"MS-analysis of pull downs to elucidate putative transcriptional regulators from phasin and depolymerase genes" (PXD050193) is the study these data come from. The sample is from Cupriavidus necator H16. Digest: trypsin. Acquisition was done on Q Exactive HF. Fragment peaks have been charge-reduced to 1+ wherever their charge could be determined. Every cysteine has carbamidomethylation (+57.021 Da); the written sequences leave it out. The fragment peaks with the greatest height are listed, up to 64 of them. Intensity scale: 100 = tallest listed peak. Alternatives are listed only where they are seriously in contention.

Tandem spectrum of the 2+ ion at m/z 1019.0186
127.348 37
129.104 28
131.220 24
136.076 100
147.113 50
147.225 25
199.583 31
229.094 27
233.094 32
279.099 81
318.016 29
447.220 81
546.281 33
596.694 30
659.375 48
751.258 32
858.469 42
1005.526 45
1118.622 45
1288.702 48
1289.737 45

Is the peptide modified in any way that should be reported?
No, none to report.

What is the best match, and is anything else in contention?
1) YDINNEGLLFQALVNGEK (99%)

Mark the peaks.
{"129.104": "y1-H2O+", "136.076": "imm(Y)", "147.113": "y1+", "229.094": "internal NN", "279.099": "b2+", "447.220": "y4+", "546.281": "y5+", "659.375": "y6+", "858.469": "y8+", "1005.526": "y9+", "1118.622": "y10+", "1288.702": "y12+"}

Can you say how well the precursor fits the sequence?
The expected m/z is 1019.0180, making the error +0.6 ppm.

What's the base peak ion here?
The peak at m/z 136.076 belongs to imm(Y), i.e. the immonium ion of tyrosine.

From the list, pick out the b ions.
b2.

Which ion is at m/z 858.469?
The peak at m/z 858.469 is y8+: the last 8 residues (QALVNGEK), charge 1+.